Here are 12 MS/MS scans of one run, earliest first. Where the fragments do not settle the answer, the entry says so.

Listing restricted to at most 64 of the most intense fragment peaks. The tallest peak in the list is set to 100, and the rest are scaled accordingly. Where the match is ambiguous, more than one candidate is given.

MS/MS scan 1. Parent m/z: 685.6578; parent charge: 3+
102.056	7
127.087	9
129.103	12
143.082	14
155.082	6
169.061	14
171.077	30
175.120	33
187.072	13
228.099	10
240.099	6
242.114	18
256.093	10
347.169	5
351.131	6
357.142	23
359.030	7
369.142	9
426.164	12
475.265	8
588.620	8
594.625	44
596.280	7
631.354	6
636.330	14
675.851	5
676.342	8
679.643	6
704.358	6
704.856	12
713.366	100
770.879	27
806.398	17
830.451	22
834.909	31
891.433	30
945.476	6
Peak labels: {"y1+ +R": 175.120, "y3+ +GD": 347.169, "y4+ +K": 475.265, "y6+ +GV": 631.354, "y9+ +GAA": 830.451, "y10+ +D": 945.476, "y13++ +P[Oxidation]GR": 636.330, "y15++ +GP": 713.366, "y16++ +D": 770.879, "y17++ +A": 806.398, "y18++ +G": 834.909, "y19++ +P[Oxidation]": 891.433, "y19+++": 594.625, "b2+ +EG": 187.072, "y14-H2O++": 675.851, "y14-NH3++": 676.342, "y15-H2O++": 704.358, "y15-NH3++": 704.856, "b2-H2O+": 169.061, "b3-H2O+": 256.093, "b4-H2O+": 369.142, "b5-H2O+": 426.164, "a1+": 102.056, "internal-GP-CO": 127.087, "internal-AA": 143.082, "internal-GP": 155.082, "internal-P[Oxidation]G": 171.077, "internal-P[Oxidation]GA": 242.114, "internal-P[Oxidation]GAD": 357.142, "internal-PP[Oxidation]GRDG": 596.280}
Interpretation: EGSP[Oxidation]GADGPP[Oxidation]GRDGAAGVKGDR
Confidence in the match: likely

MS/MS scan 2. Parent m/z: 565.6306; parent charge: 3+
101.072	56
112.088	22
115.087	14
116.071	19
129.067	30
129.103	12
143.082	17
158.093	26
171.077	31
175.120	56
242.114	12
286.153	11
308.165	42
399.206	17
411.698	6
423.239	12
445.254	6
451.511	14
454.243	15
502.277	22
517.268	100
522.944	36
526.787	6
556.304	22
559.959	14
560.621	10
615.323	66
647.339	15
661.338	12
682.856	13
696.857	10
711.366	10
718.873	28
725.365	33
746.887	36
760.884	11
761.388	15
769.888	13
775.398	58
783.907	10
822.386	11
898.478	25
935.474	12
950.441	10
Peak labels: {"y1+ +R": 175.120, "y5+": 445.254, "y6+ +G": 502.277, "y7+ +P[Oxidation]": 615.323, "y7++": 308.165, "y10+ +P[Oxidation]GL": 898.478, "y12++ +GR": 556.304, "y16++": 783.907, "y16+++": 522.944, "b2+ +GA": 129.067, "b3+ +P[Oxidation]": 242.114, "b8++": 399.206, "b14++": 661.338, "b15++ +A": 696.857, "b16++ +G": 725.365, "b17++ +A": 760.884, "y1-NH3+": 158.093, "y3-NH3+": 286.153, "y15-NH3++": 718.873, "y16-NH3++": 775.398, "b10-NH3+": 950.441, "a2+": 101.072, "prec-NH3+++": 559.959, "internal-AA-CO": 115.087, "internal-AA": 143.082, "internal-P[Oxidation]G": 171.077, "Imm-R-NH3": 112.088, "b17++ isotope": 761.388}
Interpretation: GAP[Oxidation]GERGRP[Oxidation]GLP[Oxidation]GAAGAR
Confidence in the match: likely

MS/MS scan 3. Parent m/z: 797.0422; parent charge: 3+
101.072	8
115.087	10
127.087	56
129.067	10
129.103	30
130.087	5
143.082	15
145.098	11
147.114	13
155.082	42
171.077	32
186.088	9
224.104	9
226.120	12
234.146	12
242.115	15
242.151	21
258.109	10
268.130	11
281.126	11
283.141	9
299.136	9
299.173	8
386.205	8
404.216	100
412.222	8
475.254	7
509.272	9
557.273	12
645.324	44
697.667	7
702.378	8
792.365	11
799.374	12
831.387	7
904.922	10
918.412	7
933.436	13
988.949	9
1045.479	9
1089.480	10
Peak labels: {"y1+ +K": 147.114, "y2+ +S": 234.146, "y4+ +P[Oxidation]G": 404.216, "y5+ +A": 475.254, "y7+ +P[Oxidation]G": 645.324, "y9+ +GE": 831.387, "y10+ +S": 918.412, "y12+ +GN": 1089.480, "y17++": 799.374, "y20++ +PGG": 904.922, "y21++ +G": 933.436, "b2+ +GP": 155.082, "b3+ +S": 242.115, "b4+ +G": 299.136, "b10+": 792.365, "y1-H2O+": 129.103, "y1-NH3+": 130.087, "y4-H2O+": 386.205, "y22-NH3++": 988.949, "b3-H2O+": 224.104, "b4-H2O+": 281.126, "a2+": 127.087, "internal-GA": 129.067, "internal-GP[Oxidation]-CO": 143.082, "internal-GP[Oxidation]": 171.077, "internal-QG": 186.088, "internal-PQ": 226.120, "internal-P[Oxidation]GS": 258.109, "internal-P[Oxidation]GP": 268.130, "internal-GPQ": 283.141, "internal-P[Oxidation]P[Oxidation]GPK": 509.272, "Imm-Q": 101.072}
Interpretation: GPSGPQGPGGP[Oxidation]P[Oxidation]GPKGNSGEP[Oxidation]GAP[Oxidation]GSK
Confidence in the match: unlikely
Could also be: GPSGPQGPGGPP[Oxidation]GP[Oxidation]KGNSGEP[Oxidation]GAP[Oxidation]GSK - unlikely; GPSGPQGP[Oxidation]GGPP[Oxidation]GPKGNSGEP[Oxidation]GAP[Oxidation]GSK - unlikely

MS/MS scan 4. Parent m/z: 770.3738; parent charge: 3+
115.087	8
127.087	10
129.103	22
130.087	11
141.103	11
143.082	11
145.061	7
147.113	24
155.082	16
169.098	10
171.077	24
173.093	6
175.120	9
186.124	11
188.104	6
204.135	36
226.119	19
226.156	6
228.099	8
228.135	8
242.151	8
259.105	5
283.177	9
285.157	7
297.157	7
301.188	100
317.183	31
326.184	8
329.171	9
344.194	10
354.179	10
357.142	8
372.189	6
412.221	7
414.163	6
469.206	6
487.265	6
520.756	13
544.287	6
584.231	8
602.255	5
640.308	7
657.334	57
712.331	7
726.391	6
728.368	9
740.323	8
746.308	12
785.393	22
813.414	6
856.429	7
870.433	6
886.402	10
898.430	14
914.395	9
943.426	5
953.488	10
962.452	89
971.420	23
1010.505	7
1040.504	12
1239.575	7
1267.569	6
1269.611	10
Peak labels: {"y1+ +K": 147.113, "y2+ +G": 204.135, "y3+ +P": 301.188, "y9+": 813.414, "y10+ +G": 870.433, "y12+ +P[Oxidation]G": 1040.504, "y12++": 520.756, "b3+ +GGL": 228.135, "b4+ +G": 285.157, "b5+ +S": 372.189, "b14+": 1269.611, "y1-H2O+": 129.103, "y1-NH3+": 130.087, "y2-H2O+": 186.124, "y3-H2O+": 283.177, "b5-H2O+": 354.179, "a5+": 344.194, "internal-P[Oxidation]GG": 228.099, "internal-GEP[Oxidation]G": 357.142, "internal-P[Oxidation]GP[Oxidation]K": 412.221, "internal-P[Oxidation]GADG": 414.163, "internal-P[Oxidation]GGP[Oxidation]GA": 469.206}
Interpretation: GGLGSP[Oxidation]GP[Oxidation]KGDKGEP[Oxidation]GGP[Oxidation]GADGVPGK
Confidence in the match: unlikely

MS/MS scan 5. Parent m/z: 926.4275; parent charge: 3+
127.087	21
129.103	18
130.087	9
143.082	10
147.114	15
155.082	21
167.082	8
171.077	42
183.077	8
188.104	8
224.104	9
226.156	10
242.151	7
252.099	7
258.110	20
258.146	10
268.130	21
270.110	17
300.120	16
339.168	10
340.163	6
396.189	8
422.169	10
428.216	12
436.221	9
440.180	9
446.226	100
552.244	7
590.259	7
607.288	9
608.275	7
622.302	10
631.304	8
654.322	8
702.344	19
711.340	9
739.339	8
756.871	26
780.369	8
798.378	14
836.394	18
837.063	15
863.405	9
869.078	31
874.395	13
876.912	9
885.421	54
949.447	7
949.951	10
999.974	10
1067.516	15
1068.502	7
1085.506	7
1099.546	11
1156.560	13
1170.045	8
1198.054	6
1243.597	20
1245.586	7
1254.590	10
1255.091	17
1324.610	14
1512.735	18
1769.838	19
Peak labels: {"y1+ +K": 147.114, "y4+ +P[Oxidation]GE": 446.226, "y6+ +GQ": 631.304, "y7+ +A": 702.344, "y9+ +GD": 874.395, "y11+ +PK": 1099.546, "y12+ +G": 1156.560, "y13+ +S": 1243.597, "y13++": 622.302, "y16+ +P[Oxidation]GV": 1512.735, "y16++": 756.871, "y19+ +P[Oxidation]GS": 1769.838, "y19++": 885.421, "y21++ +GA": 949.447, "y22++ +T": 999.974, "y24++ +GN": 1085.506, "y27++ +GPA": 1198.054, "y28++ +P[Oxidation]": 1254.590, "y29+++ +P": 869.078, "b3+ +DGP": 270.110, "b5+ +P[Oxidation]G": 440.180, "b7+ +PA": 608.275, "y1-H2O+": 129.103, "y1-NH3+": 130.087, "y2-H2O+": 258.146, "y4-H2O+": 428.216, "y19-NH3++": 876.912, "y28-H2O++": 1245.586, "b3-H2O+": 252.099, "b5-H2O+": 422.169, "b7-H2O+": 590.259, "internal-GP-CO": 127.087, "internal-P[Oxidation]G-CO": 143.082, "internal-GP": 155.082, "internal-P[Oxidation]G": 171.077, "internal-PK": 226.156, "internal-P[Oxidation]GS": 258.110, "internal-GPP[Oxidation]": 268.130, "internal-P[Oxidation]GE": 300.120, "internal-P[Oxidation]GPA": 339.168, "internal-PAGN": 340.163, "internal-P[Oxidation]GPAG": 396.189, "internal-PP[Oxidation]GPA": 436.221, "y21++ isotope": 949.951, "y28++ isotope": 1255.091}
Interpretation: DGPP[Oxidation]GPAGNTGAP[Oxidation]GSP[Oxidation]GVSGPKGDAGQP[Oxidation]GEK
Confidence in the match: likely

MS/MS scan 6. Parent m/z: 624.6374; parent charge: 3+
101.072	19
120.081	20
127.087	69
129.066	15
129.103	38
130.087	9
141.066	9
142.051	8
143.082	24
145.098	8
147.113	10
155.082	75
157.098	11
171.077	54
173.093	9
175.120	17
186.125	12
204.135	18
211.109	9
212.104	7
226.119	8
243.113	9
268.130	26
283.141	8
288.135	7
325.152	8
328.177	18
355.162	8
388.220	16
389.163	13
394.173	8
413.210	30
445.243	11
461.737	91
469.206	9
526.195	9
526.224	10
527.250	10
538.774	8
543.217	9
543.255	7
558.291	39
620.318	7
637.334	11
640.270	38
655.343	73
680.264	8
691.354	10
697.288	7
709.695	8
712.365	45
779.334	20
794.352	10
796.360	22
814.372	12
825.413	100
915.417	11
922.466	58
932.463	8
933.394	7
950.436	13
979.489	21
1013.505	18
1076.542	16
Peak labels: {"y1+ +K": 147.113, "y2+ +G": 204.135, "y4+ +PS": 388.220, "y5+ +G": 445.243, "y6+ +P[Oxidation]": 558.291, "y7+ +P": 655.343, "y7++": 328.177, "y8+ +G": 712.365, "y9+ +P[Oxidation]": 825.413, "y9++": 413.210, "y10+ +P": 922.466, "y10++": 461.737, "y11+ +G": 979.489, "y12+ +P": 1076.542, "y12++": 538.774, "b2+ +VG": 157.098, "b9+": 796.360, "b11+ +PG": 950.436, "y1-NH3+": 130.087, "y2-H2O+": 186.125, "y7-H2O+": 637.334, "b9-NH3+": 779.334, "a2+": 129.103, "internal-GP-CO": 127.087, "internal-P[Oxidation]G-CO": 143.082, "internal-GP": 155.082, "internal-P[Oxidation]G": 171.077, "internal-PP[Oxidation]": 211.109, "internal-NP": 212.104, "internal-GPP[Oxidation]": 268.130, "internal-GPP[Oxidation]G": 325.152, "internal-PP[Oxidation]GS": 355.162, "internal-PP[Oxidation]GSN": 469.206, "internal-PP[Oxidation]GSNG": 526.224, "internal-P[Oxidation]GSNGN": 543.217}
Interpretation: VGPP[Oxidation]GSNGNPGPP[Oxidation]GPP[Oxidation]GPSGK
Confidence in the match: possible

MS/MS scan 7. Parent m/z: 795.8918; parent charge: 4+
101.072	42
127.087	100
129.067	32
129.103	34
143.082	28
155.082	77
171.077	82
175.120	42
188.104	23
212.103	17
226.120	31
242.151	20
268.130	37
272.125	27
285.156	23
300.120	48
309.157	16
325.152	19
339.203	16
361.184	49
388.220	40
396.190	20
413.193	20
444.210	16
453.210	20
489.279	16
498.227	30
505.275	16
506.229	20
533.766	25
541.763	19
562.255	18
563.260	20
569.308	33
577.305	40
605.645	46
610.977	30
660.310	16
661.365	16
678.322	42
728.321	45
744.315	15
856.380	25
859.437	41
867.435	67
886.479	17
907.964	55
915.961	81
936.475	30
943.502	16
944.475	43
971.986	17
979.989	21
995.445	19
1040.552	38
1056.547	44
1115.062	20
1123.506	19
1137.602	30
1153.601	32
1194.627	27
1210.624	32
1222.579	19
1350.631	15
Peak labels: {"y1+ +R": 175.120, "y3+ +GE": 361.184, "y4+ +K": 489.279, "y8+": 886.479, "y9+ +G": 943.502, "y10+ +P[Oxidation]": 1056.547, "y11+ +P": 1153.601, "y11++": 577.305, "y12+ +G": 1210.624, "y19++": 867.435, "y20++ +P": 915.961, "y20+++": 610.977, "y21++ +G": 944.475, "y22++ +A": 979.989, "b2+ +GA": 129.067, "b10+": 856.380, "b13+ +PP[Oxidation]G": 1123.506, "b13++": 562.255, "b14+ +V": 1222.579, "b16+ +AG": 1350.631, "a2+": 101.072, "internal-GGP": 212.103, "internal-AGP": 226.120, "internal-GPP[Oxidation]": 268.130, "internal-QGV": 285.156, "internal-P[Oxidation]GE": 300.120, "internal-GPPG": 309.157, "internal-GGPP[Oxidation]": 325.152, "internal-PPGGS": 396.190, "internal-EKGE": 444.210, "internal-PPGGSG": 453.210}
Interpretation: GAP[Oxidation]GEKGEGGPP[Oxidation]GVAGPPGGSGPAGPP[Oxidation]GP[Oxidation]QGVKGER
Confidence in the match: unlikely
Could also be: GAP[Oxidation]GEKGEGGPP[Oxidation]GVAGPP[Oxidation]GGSGPAGPPGP[Oxidation]QGVKGER - unlikely

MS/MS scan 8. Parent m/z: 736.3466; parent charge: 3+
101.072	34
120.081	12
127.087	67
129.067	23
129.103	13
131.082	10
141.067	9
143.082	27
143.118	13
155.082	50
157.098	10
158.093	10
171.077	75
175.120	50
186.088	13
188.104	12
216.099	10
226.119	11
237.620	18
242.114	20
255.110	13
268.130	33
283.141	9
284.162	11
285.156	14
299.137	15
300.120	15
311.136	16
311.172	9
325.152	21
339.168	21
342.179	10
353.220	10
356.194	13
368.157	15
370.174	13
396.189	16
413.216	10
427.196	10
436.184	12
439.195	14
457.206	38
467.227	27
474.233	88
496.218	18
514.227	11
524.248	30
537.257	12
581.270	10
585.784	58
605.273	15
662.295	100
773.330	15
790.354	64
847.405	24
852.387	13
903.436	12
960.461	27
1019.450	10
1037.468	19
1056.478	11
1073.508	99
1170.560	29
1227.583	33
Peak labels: {"y1+ +R": 175.120, "y4+ +P[Oxidation]GE": 474.233, "y4++": 237.620, "y5+ +M": 605.273, "y6+ +G": 662.295, "y7+ +Q": 790.354, "y8+ +L": 903.436, "y9+ +G": 960.461, "y10+ +P[Oxidation]": 1073.508, "y10++": 537.257, "y11+ +P": 1170.560, "y11++": 585.784, "y12+ +G": 1227.583, "y17++": 847.405, "b2+ +GA": 129.067, "b3+ +S": 216.099, "b6+ +GP[Oxidation]A": 457.206, "b7+ +G": 514.227, "b11+": 852.387, "b13+ +QG": 1037.468, "y1-NH3+": 158.093, "y7-NH3+": 773.330, "y10-NH3+": 1056.478, "b4-H2O+": 255.110, "b5-H2O+": 368.157, "b6-H2O+": 439.195, "b7-H2O+": 496.218, "b13-H2O+": 1019.450, "a2+": 101.072, "a3+": 188.104, "internal-GP-CO": 127.087, "internal-GP[Oxidation]-CO": 143.082, "internal-GP": 155.082, "internal-GP[Oxidation]": 171.077, "internal-QG": 186.088, "internal-AGP": 226.119, "internal-GP[Oxidation]A": 242.114, "internal-GPP[Oxidation]": 268.130, "internal-QGP": 283.141, "internal-P[Oxidation]GL": 284.162, "internal-GP[Oxidation]AG": 299.137, "internal-P[Oxidation]GE": 300.120, "internal-GPP[Oxidation]G": 325.152, "internal-P[Oxidation]AGP": 339.168, "internal-GLQG": 356.194, "internal-P[Oxidation]GAQ": 370.174, "internal-QGPP[Oxidation]": 396.189, "internal-P[Oxidation]GAQG": 427.196, "internal-PP[Oxidation]GAQ": 467.227, "internal-PP[Oxidation]GAQG": 524.248}
Interpretation: GASGP[Oxidation]AGPP[Oxidation]GAQGPP[Oxidation]GLQGMP[Oxidation]GER
Confidence in the match: likely

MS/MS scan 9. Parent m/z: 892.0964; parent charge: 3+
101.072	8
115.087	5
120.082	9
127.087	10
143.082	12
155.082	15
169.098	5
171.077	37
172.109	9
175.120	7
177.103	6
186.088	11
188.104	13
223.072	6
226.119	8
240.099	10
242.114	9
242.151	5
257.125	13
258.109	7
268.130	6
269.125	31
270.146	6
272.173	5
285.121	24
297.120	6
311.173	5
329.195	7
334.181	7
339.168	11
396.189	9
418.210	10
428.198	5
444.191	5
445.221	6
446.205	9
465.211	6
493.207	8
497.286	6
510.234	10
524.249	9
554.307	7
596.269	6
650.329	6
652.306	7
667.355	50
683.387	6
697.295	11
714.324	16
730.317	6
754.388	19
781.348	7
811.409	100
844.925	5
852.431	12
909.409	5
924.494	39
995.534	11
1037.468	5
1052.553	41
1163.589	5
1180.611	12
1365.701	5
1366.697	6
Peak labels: {"y1+ +R": 175.120, "y2+ +P": 272.173, "y3+ +G": 329.195, "y5+ +PA": 497.286, "y6+ +G": 554.307, "y7+ +P[Oxidation]": 667.355, "y7++": 334.181, "y8+ +S": 754.388, "y9+ +G": 811.409, "y10+ +I": 924.494, "y11+ +A": 995.534, "y12+ +G": 1052.553, "y13+ +Q": 1180.611, "y15+ +GQ": 1365.701, "y19++": 852.431, "b8+": 714.324, "y7-NH3+": 650.329, "y13-NH3+": 1163.589, "b8-NH3+": 697.295, "a2+": 177.103, "internal-PG-CO": 127.087, "internal-P[Oxidation]G-CO": 143.082, "internal-PG": 155.082, "internal-PA": 169.098, "internal-P[Oxidation]G": 171.077, "internal-GQ": 186.088, "internal-GPA": 226.119, "internal-P[Oxidation]GS-H2O": 240.099, "internal-P[Oxidation]GA": 242.114, "internal-GAI": 242.151, "internal-QQ": 257.125, "internal-P[Oxidation]GS": 258.109, "internal-P[Oxidation]GP": 268.130, "internal-PGN": 269.125, "internal-GNP[Oxidation]": 285.121, "internal-P[Oxidation]GPA": 339.168, "internal-P[Oxidation]GPAG": 396.189, "internal-PGNP[Oxidation]GA": 510.234, "internal-P[Oxidation]GPAGQ": 524.249, "Imm-Q": 101.072, "Imm-F": 120.082, "y15+ isotope": 1366.697}
Interpretation: GFPGNP[Oxidation]GAP[Oxidation]GSP[Oxidation]GPAGQQGAIGSP[Oxidation]GPAGPR
Confidence in the match: unlikely
Could also be: GFP[Oxidation]GNPGAP[Oxidation]GSP[Oxidation]GPAGQQGAIGSP[Oxidation]GPAGPR - unlikely

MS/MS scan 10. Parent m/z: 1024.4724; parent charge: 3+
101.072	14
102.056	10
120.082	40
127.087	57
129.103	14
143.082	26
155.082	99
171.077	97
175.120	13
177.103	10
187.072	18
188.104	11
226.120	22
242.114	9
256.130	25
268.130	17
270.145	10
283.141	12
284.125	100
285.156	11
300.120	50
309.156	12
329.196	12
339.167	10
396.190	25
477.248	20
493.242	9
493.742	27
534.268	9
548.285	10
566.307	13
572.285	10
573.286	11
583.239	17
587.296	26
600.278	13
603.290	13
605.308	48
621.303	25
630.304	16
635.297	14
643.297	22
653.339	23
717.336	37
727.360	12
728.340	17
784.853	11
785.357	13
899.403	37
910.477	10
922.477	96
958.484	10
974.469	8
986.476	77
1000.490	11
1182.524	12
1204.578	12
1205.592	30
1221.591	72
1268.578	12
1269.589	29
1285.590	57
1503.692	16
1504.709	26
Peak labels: {"y1+ +R": 175.120, "y3+ +GP": 329.196, "y5+ +PM[Oxidation]": 573.286, "y6+ +G": 630.304, "y7+ +S": 717.336, "y10+ +P[Oxidation]GV": 986.476, "y10++": 493.742, "y13+ +P[Oxidation]GE": 1285.590, "y13++": 643.297, "y16++ +PGE": 784.853, "y26++": 1269.589, "b2+ +GP": 155.082, "b4+ +PG": 309.156, "b6+ +PA": 477.248, "b7+ +G": 534.268, "b8+ +A": 605.308, "b12+": 1000.490, "b14+ +GF": 1204.578, "b17+ +QGN": 1503.692, "y6-CH4SO+": 566.307, "y7-CH4SO+": 653.339, "y10-CH4SO+": 922.477, "y13-CH4SO+": 1221.591, "y13-NH3+": 1268.578, "y16-CH4SO+": 1504.709, "b8-H2O+": 587.296, "a2+": 127.087, "internal-P[Oxidation]G-CO": 143.082, "internal-P[Oxidation]G": 171.077, "internal-GE": 187.072, "internal-PQ": 226.120, "internal-GAP[Oxidation]": 242.114, "internal-P[Oxidation]GP": 268.130, "internal-P[Oxidation]GV": 270.145, "internal-GPQ": 283.141, "internal-PGE": 284.125, "internal-GEP[Oxidation]": 300.120, "internal-AP[Oxidation]GP": 339.167, "internal-P[Oxidation]GPQ": 396.190, "internal-PGEP[Oxidation]GE": 583.239, "internal-P[Oxidation]GPQGF": 600.278, "Imm-Q": 101.072, "Imm-E": 102.056, "Imm-F": 120.082, "y16++ isotope": 785.357}
Interpretation: GPPGPAGAP[Oxidation]GPQGFQGNPGEP[Oxidation]GEP[Oxidation]GVSGPM[Oxidation]GPR
Confidence in the match: unlikely
Could also be: GPPGPAGAP[Oxidation]GPQGFQGNPGEP[Oxidation]GEP[Oxidation]GVSGP[Oxidation]MGPR - unlikely

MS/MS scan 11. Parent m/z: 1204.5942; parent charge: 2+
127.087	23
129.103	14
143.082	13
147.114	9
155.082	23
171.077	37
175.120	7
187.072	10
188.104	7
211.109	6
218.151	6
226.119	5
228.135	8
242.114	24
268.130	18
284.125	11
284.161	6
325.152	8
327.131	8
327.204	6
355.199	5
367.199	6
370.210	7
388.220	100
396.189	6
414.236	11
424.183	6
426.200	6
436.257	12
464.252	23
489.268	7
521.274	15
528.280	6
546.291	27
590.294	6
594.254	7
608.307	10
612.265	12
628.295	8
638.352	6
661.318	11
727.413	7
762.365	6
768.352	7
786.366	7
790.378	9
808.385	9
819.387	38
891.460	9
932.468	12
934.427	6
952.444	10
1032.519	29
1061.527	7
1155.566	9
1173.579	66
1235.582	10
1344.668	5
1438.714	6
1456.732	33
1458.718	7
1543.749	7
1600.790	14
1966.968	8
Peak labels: {"y1+ +K": 147.114, "y2+ +A": 218.151, "y4+ +P[Oxidation]G": 388.220, "y5+ +T": 489.268, "y6+ +G": 546.291, "y7+ +D": 661.318, "y8+ +T": 762.365, "y9+ +G": 819.387, "y10+ +I": 932.468, "y13+ +P[Oxidation]GA": 1173.579, "y16+ +P[Oxidation]GL": 1456.732, "y18+ +GS": 1600.790, "y22+": 1966.968, "y23++ +P": 1032.519, "b2+ +GE": 187.072, "b7+": 612.265, "b9+ +PV": 808.385, "b11+ +GS": 952.444, "y1-H2O+": 129.103, "y4-H2O+": 370.210, "y6-H2O+": 528.280, "y13-H2O+": 1155.566, "y16-H2O+": 1438.714, "b4-H2O+": 327.131, "b5-H2O+": 424.183, "b7-H2O+": 594.254, "b9-H2O+": 790.378, "b11-H2O+": 934.427, "internal-GP-CO": 127.087, "internal-P[Oxidation]G-CO": 143.082, "internal-GP": 155.082, "internal-P[Oxidation]G": 171.077, "internal-PP[Oxidation]": 211.109, "internal-P[Oxidation]GA": 242.114, "internal-GPP[Oxidation]": 268.130, "internal-P[Oxidation]GL": 284.161, "internal-GPP[Oxidation]G": 325.152, "internal-LP[Oxidation]GA": 355.199, "internal-P[Oxidation]GPV": 367.199, "internal-PP[Oxidation]GPV": 464.252, "internal-PP[Oxidation]GPVG": 521.274}
Interpretation: GETGPP[Oxidation]GPVGSP[Oxidation]GLP[Oxidation]GAIGTDGTP[Oxidation]GAK
Confidence in the match: likely

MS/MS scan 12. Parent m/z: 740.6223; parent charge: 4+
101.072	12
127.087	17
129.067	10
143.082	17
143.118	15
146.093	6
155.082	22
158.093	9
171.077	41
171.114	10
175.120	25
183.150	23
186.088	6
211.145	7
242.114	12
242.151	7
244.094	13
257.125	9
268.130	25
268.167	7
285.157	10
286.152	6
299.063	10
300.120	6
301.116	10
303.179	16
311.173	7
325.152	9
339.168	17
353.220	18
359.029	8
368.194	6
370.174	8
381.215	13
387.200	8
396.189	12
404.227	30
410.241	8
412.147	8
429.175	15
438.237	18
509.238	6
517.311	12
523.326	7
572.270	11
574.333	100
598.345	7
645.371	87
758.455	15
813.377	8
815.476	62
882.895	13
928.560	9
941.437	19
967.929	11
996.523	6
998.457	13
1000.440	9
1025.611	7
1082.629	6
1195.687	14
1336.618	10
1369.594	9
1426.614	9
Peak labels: {"y1+ +R": 175.120, "y3+ +GA": 303.179, "y4+ +T": 404.227, "y5+ +I": 517.311, "y6+ +G": 574.333, "y7+ +A": 645.371, "y8+ +I": 758.455, "y9+ +G": 815.476, "y10+ +L": 928.560, "y11+ +P": 1025.611, "y12+ +G": 1082.629, "y13+ +P[Oxidation]": 1195.687, "y13++": 598.345, "b3+ +GDA": 244.094, "b4+ +G": 301.116, "b5+ +Q": 429.175, "b11+": 1000.440, "b15+": 1369.594, "b16+ +G": 1426.614, "b20++": 882.895, "b22++ +P[Oxidation]G": 967.929, "y1-NH3+": 158.093, "y3-NH3+": 286.152, "y4-NH3+": 387.200, "b5-NH3+": 412.147, "internal-GP-CO": 127.087, "internal-AG": 129.067, "internal-P[Oxidation]G-CO": 143.082, "internal-LG-CO": 143.118, "internal-GP": 155.082, "internal-P[Oxidation]G": 171.077, "internal-LG": 171.114, "internal-PL-CO": 183.150, "internal-GQ": 186.088, "internal-PL": 211.145, "internal-QP[Oxidation]": 242.114, "internal-GIA": 242.151, "internal-AGQ": 257.125, "internal-GPP[Oxidation]": 268.130, "internal-GPL": 268.167, "internal-P[Oxidation]GE": 300.120, "internal-GPP[Oxidation]G": 325.152, "internal-PP[Oxidation]GA": 339.168, "internal-AGQP[Oxidation]": 370.174, "internal-P[Oxidation]GPL": 381.215, "internal-QGPP[Oxidation]": 396.189, "internal-P[Oxidation]GPLG": 438.237, "internal-PP[Oxidation]GAP[Oxidation]G": 509.238, "internal-P[Oxidation]GEKGS": 572.270, "Imm-Q": 101.072}
Interpretation: GDAGQP[Oxidation]GEKGSP[Oxidation]GAQGPP[Oxidation]GAP[Oxidation]GPLGIAGITGAR
Confidence in the match: likely

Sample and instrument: Taxon: Homo sapiens. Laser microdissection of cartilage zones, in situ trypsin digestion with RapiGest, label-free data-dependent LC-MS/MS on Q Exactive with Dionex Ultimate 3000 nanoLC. Sample conditions: material: articular cartilage; extract: superficial zone. The peptides come from proteins digested with trypsin. The peptides were measured on Q Exactive.